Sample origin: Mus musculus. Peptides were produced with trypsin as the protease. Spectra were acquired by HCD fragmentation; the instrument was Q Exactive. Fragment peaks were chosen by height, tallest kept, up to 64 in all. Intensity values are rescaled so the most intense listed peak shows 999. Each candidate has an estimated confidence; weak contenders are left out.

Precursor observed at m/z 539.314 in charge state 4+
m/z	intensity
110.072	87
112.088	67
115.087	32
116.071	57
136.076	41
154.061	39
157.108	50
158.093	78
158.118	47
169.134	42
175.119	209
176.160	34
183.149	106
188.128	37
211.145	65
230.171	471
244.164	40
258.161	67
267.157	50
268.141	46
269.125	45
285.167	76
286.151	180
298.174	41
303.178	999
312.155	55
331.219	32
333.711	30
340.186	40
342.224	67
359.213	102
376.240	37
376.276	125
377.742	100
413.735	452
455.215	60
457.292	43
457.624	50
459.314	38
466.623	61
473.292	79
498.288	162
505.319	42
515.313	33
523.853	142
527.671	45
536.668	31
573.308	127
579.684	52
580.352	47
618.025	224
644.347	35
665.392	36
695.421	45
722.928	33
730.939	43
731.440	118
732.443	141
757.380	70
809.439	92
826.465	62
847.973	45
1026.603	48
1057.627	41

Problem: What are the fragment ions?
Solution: 175.119 y1, 303.178 y2, 757.380 y6, 359.213 b1, 515.313 b2, 258.161 b2^2, 826.465 b5, 413.735 b5^2, 466.623 b8^3, 536.668 b10^3, 579.684 b11^3, 618.025 b12^3, 157.108 y1-18, 158.093 y1-17, 285.167 y2-18, 286.151 y2-17, 498.288 b2-17, 298.174 b3-17^2, 809.439 b5-17, 331.219 a1, 183.149 int(PL-28), 211.145 int(PL), 312.155 int(PVD), 340.186 int(PLE), 455.215 int(PLED), 459.314 int(TK[TMT6plex]), 112.088 Imm-R-17, 230.171 whole tag

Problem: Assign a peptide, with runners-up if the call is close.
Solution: {"[TMT6plex]-ERPVDITK[TMT6plex]PLEDQR": "99%"}